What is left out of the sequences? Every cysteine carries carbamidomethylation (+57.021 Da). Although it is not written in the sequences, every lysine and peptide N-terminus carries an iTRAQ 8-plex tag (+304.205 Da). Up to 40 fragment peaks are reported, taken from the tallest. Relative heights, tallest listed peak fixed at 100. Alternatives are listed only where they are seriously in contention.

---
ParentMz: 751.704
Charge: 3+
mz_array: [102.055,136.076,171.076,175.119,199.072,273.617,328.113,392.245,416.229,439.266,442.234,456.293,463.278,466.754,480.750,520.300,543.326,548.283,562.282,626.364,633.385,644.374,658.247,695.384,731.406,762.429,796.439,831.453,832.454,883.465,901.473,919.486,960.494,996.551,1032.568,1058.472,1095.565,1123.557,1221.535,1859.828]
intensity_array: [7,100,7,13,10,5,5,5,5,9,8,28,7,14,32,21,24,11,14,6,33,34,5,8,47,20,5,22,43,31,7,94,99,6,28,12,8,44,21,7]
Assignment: SAGIES(ph)EYLSTSTSPALR
Conf.: 0.99
Modified residues: phosphorylation on S6 | Molecular formula: C86[13C]7H154N24[15N]O37P | Monoisotopic mass: 2252.0880 Da | Bonds covered: 14 of 17 | Stretches of unproven order: S6-E7, P15-L17
Fragment matches:
m/z 102.06: imm. E
m/z 136.08: imm. Y
m/z 175.12: y1
m/z 392.25: b1
m/z 439.27: y4-17
m/z 456.29: y4
m/z 463.28: b2
m/z 520.30: b3
m/z 543.33: y5
m/z 626.36: y6-18
m/z 633.39: b4
m/z 644.37: y6
m/z 731.41: y7
m/z 762.43: b5
m/z 831.45: b6-98
m/z 832.45: y8
m/z 901.47: y9-18
m/z 919.49: y9
m/z 960.49: b7-98
m/z 1032.57: y10
m/z 1058.47: b7
m/z 1123.56: b8-98
m/z 1221.54: b8

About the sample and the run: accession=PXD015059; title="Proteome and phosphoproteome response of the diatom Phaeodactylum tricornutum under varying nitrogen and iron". The sample was taken from Phaeodactylum tricornutum. Recorded for this sample: material: cells; fraction: fraction 2. MS instrument: LTQ Orbitrap Velos.